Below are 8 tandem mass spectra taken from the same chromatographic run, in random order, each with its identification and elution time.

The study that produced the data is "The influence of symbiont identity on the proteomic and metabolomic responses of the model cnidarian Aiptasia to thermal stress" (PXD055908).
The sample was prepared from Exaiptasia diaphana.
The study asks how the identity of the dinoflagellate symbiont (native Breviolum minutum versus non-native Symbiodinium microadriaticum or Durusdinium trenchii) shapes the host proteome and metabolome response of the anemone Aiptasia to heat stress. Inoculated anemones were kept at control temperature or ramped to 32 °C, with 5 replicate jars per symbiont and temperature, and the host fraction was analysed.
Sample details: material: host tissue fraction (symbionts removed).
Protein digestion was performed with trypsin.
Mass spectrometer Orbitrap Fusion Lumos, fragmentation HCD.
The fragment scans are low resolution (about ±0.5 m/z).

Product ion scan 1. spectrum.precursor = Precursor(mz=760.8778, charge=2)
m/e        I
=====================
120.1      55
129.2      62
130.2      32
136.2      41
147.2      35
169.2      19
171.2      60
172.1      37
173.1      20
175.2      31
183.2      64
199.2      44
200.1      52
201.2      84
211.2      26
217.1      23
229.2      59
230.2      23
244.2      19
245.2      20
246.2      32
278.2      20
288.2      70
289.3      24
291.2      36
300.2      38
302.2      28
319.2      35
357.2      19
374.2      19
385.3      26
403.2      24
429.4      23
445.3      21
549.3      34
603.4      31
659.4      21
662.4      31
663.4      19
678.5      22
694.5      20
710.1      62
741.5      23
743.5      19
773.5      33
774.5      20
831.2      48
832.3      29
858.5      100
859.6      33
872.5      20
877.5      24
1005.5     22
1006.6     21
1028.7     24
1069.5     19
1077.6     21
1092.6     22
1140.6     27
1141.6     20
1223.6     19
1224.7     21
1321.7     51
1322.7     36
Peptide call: DLAESM(ox)PVISDSIK
Confidence: 99%
Peak annotations:
147.2	y1
549.3	y5
662.4	y6
858.5	y8
1005.5	y9
1092.6	y10
229.2	b2
300.2	b3
429.4	b4
129.2	y1-H2O
445.3	y4-NH3
743.5	y7-H2O
694.5	y13-H2O²⁺
211.2	b2-H2O
201.2	a2
859.6	y8+i
tR = 43.9 min

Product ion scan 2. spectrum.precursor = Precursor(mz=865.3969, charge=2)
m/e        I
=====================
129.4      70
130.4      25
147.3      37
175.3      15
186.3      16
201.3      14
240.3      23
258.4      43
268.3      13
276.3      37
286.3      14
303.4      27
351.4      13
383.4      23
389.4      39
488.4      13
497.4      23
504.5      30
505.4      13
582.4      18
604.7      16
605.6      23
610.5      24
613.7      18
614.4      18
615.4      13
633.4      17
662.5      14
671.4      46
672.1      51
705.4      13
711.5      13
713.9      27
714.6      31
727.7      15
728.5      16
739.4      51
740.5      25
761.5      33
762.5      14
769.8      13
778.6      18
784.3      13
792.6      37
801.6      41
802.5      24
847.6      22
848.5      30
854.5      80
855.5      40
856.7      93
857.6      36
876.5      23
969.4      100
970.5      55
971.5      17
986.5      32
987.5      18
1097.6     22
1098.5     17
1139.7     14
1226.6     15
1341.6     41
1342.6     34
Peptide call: (pyro)-QRDNLEDDKEDLEK
Confidence: 99%
Peak annotations:
147.3	y1
276.3	y2
389.4	y3
504.5	y4
633.4	y5
761.5	y6
876.5	y7
268.3	b2
383.4	b3
497.4	b4
610.5	b5
739.4	b6
854.5	b7
969.4	b8
1097.6	b9
1226.6	b10
1341.6	b11
671.4	b11²⁺
792.6	b13²⁺
240.3	a2
582.4	a5
711.5	a6
856.7	prec-H2O²⁺
505.4	y4+i
740.5	b6+i
762.5	y6+i
855.5	b7+i
970.5	b8+i
1098.5	b9+i
1342.6	b11+i
tR = 24.4 min

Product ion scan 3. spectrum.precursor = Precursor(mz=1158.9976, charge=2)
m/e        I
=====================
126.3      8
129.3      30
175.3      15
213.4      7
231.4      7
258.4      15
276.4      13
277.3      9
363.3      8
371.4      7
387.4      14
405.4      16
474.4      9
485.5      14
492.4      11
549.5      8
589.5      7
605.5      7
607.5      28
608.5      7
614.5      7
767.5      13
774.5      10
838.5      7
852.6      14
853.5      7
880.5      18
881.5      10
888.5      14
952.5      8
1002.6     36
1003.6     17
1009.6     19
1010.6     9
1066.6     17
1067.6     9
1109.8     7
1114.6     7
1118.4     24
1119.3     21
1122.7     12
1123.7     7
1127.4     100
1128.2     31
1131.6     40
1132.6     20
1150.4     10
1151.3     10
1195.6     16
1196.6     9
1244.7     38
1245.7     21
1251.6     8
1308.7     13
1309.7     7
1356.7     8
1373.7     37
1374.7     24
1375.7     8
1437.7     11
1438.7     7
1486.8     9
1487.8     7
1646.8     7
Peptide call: KFESDC(cam)IELENNC(cam)ENLM(ox)R
Confidence: 99%
Peak annotations:
175.3	y1
549.5	y4
838.5	y6
952.5	y7
1066.6	y8
1195.6	y9
1308.7	y10
1437.7	y11
276.4	b2
405.4	b3
492.4	b4
607.5	b5
767.5	b6
880.5	b7
1009.6	b8
1122.7	b9
1251.6	b10
258.4	b2-H2O
387.4	b3-H2O
474.4	b4-H2O
589.5	b5-H2O
852.6	a7
1150.4	prec-H2O²⁺
608.5	b5+i
881.5	b7+i
1010.6	b8+i
1067.6	y8+i
1123.7	b9+i
1196.6	y9+i
1309.7	y10+i
1438.7	y11+i
tR = 38.6 min

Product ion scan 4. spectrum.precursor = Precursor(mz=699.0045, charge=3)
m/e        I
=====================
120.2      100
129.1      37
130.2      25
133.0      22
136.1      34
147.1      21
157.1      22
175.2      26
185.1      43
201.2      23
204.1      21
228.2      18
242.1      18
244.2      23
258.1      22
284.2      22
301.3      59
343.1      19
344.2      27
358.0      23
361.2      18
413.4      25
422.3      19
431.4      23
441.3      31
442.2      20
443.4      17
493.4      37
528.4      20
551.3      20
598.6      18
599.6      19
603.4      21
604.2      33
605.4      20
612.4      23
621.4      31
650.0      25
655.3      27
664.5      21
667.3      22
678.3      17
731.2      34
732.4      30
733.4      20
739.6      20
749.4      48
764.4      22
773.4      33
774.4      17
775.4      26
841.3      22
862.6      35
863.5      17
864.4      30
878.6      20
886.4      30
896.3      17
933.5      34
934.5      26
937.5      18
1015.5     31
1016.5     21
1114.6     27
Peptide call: VTC(cam)PDAELEFAIQQSTTGK
Confidence: 99%
Peak annotations:
147.1	y1
204.1	y2
493.4	y5
621.4	y6
749.4	y7
862.6	y8
933.5	y9
201.2	b2
361.2	b3
773.4	b7
886.4	b8
1015.5	b9
129.1	y1-H2O
603.4	y6-H2O
343.1	b3-H2O
937.5	b17-H2O²⁺
120.2	imm. F
774.4	b7+i
863.5	y8+i
1016.5	b9+i
tR = 59.9 min

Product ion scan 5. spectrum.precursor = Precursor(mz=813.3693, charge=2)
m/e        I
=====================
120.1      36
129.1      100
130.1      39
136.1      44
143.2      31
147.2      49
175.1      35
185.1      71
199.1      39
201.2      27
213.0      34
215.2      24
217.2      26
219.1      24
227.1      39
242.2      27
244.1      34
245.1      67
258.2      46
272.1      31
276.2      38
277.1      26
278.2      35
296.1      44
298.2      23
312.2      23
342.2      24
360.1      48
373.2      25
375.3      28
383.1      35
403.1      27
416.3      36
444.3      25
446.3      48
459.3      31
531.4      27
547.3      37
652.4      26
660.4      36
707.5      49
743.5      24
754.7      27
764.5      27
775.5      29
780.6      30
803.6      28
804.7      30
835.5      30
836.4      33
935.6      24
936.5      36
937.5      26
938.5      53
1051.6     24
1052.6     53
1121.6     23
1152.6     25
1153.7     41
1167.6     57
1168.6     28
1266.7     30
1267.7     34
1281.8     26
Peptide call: DPM(ox)VDNYDLTAVEK
Confidence: 99%
Peak annotations:
147.2	y1
276.2	y2
375.3	y3
446.3	y4
547.3	y5
660.4	y6
775.5	y7
938.5	y8
1052.6	y9
1167.6	y10
1266.7	y11
707.5	y12²⁺
213.0	b2
360.1	b3
459.3	b4
129.1	y1-H2O
342.2	b3-H2O
185.1	a2
804.7	prec-H2O²⁺
136.1	imm. Y
1168.6	y10+i
tR = 46.1 min

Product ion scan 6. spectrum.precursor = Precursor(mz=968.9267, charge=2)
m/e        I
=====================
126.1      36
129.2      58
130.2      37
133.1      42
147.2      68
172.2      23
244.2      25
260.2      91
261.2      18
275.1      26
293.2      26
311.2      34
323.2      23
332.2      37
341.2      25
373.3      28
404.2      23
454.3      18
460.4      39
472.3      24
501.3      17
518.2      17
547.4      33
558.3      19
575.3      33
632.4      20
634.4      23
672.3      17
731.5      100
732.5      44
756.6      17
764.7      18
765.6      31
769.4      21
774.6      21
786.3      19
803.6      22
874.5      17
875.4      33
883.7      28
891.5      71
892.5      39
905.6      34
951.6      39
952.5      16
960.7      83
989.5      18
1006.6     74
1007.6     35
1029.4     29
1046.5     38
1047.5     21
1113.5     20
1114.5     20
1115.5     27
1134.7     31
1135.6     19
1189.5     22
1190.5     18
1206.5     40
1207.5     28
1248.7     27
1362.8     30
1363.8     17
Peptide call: GNC(cam)NENNKDC(cam)PSSSIIK
Confidence: 99%
Peak annotations:
147.2	y1
260.2	y2
373.3	y3
460.4	y4
547.4	y5
634.4	y6
731.5	y7
891.5	y8
1006.6	y9
1134.7	y10
1248.7	y11
1362.8	y12
803.6	y14²⁺
883.7	y15²⁺
172.2	b2
332.2	b3
575.3	b5
1046.5	b9
1206.5	b10
129.2	y1-H2O
989.5	y9-NH3
558.3	b5-NH3
672.3	b6-NH3
786.3	b7-NH3
1029.4	b9-NH3
1189.5	b10-NH3
874.5	y8-NH3 or y15-H2O²⁺
732.5	y7+i
892.5	y8+i
1007.6	y9+i
1047.5	b9+i
1135.6	y10+i
1190.5	b10-NH3+i
1207.5	b10+i
1363.8	y12+i
tR = 16.1 min

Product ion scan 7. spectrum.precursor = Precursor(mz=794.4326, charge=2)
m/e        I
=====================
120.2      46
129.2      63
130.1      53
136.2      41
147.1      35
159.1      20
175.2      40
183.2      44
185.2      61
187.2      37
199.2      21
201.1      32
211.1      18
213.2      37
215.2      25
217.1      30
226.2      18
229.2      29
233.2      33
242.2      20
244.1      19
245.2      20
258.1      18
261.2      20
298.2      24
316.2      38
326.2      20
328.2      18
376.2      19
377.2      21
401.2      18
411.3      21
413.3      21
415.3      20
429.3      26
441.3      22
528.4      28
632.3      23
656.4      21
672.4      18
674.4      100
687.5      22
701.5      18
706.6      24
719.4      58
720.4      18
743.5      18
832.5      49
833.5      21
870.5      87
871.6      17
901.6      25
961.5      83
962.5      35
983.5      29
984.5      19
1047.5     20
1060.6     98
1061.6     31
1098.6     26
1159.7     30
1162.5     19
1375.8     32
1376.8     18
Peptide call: LVSEVVEISTNIER
Confidence: 99%
Peak annotations:
175.2	y1
632.3	y5
719.4	y6
832.5	y7
961.5	y8
1060.6	y9
1159.7	y10
1375.8	y12
213.2	b2
429.3	b4
528.4	b5
701.5	y6-H2O
411.3	b4-H2O
185.2	a2
401.2	a4
720.4	y6+i
833.5	y7+i
962.5	y8+i
1061.6	y9+i
1376.8	y12+i
tR = 55.2 min

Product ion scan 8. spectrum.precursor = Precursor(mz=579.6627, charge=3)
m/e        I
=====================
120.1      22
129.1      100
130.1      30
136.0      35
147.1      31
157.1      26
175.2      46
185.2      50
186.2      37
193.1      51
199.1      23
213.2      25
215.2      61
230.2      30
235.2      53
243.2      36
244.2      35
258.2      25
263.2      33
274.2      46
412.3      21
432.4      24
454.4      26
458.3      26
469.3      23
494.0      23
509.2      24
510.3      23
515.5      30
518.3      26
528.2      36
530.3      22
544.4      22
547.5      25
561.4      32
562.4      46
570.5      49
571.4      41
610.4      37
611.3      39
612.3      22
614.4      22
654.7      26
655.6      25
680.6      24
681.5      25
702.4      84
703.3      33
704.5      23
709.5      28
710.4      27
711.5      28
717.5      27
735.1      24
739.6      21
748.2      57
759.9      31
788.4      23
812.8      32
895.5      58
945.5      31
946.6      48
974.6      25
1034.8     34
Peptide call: LESVC(cam)NPILNKPKPK
Confidence: 99%
Peak annotations:
147.1	y1
469.3	y4
711.5	y6
1034.8	y9
518.3	y9²⁺
654.7	y11²⁺
748.2	y13²⁺
812.8	y14²⁺
243.2	b2
129.1	y1-H2O
215.2	a2
tR = 23.1 min